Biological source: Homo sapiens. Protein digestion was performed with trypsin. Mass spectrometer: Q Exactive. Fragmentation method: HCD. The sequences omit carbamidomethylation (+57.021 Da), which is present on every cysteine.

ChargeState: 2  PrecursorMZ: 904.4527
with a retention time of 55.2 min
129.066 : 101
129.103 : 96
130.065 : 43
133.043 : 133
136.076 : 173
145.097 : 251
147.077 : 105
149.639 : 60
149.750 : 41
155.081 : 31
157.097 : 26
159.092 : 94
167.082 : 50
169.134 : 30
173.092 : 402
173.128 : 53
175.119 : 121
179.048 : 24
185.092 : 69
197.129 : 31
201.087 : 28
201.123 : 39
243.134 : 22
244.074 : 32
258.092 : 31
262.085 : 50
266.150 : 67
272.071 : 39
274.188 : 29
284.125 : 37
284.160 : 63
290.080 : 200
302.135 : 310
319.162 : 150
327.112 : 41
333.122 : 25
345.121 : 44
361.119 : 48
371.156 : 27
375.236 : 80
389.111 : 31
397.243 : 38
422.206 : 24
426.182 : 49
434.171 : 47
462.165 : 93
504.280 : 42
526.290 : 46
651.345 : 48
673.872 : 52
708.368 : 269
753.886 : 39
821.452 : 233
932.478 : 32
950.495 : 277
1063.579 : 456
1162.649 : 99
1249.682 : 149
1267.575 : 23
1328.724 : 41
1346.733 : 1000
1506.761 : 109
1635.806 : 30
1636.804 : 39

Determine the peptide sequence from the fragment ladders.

The neutral mass of the precursor (m/z 904.4527, 2+) is 1806.891 Da.

From a start of water plus a proton (19.018), the y ions read from the C-terminal end:
y1 175.119: +156.101 = R
y2 274.188: +99.069 = V
y3 375.236: +101.048 = T
y4 504.280: +129.044 = E
y5 651.345: +147.065 = F
y6 708.368: +57.023 = G
y7 821.452: +113.084 = L/I
y8 950.495: +129.043 = E
y9 1063.579: +113.084 = L/I
y10 1162.649: +99.070 = V
y11 1249.682: +87.033 = S
y12 1346.733: +97.051 = P
y13 1506.761: +160.028 = C(+57.02)
y14 1635.806: +129.045 = E
The last y ion falls 172.09 short of MH+, which corresponds to a gap, perhaps A + T

b ions read from the N-terminal end; the starting point is a proton (1.007):
b2 173.092: +172.085 = a gap, perhaps A + T
b3 302.135: +129.043 = E
b4 462.165: +160.030 = C(+57.02)

Sequence with mass gaps: [gap 172.085]ECPSVLELGFETVR. Each L may be isoleucine.

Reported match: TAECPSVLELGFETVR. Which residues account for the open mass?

172.085: TA, 172.085 by calculation
Peptide mass: 1806.882 Da (calculated).

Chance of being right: 99%
Peaks accounted for:
imm. C(cam) 133.043
a2 145.097
b2-H2O 155.081
internal PS-CO 157.097
internal PS-H2O 167.082
b2 173.092
internal TV-CO 173.128
y1 175.119
internal PS 185.092
internal AE 201.087
internal TV 201.123
internal LE 243.134
internal CP 258.092
internal EC-CO 262.085
internal PSV-H2O 266.150
internal EC-H2O 272.071
y2 274.188
b3-H2O 284.125
internal PSV 284.160
internal EC 290.080
b3 302.135
internal CPS-H2O 327.112
internal CPS 345.121
internal AEC 361.119
y3 375.236
internal PSVL 397.243
a4 434.171
b4 462.165
y4 504.280
internal PSVLE 526.290
y5 651.345
y12++ 673.872
y6 708.368
y13++ 753.886
y7 821.452
y8-H2O 932.478
y8 950.495
y9 1063.579
y10 1162.649
y11 1249.682
y12-H2O 1328.724
y12 1346.733
y13 1506.761
y14 1635.806
y14 iso1 1636.804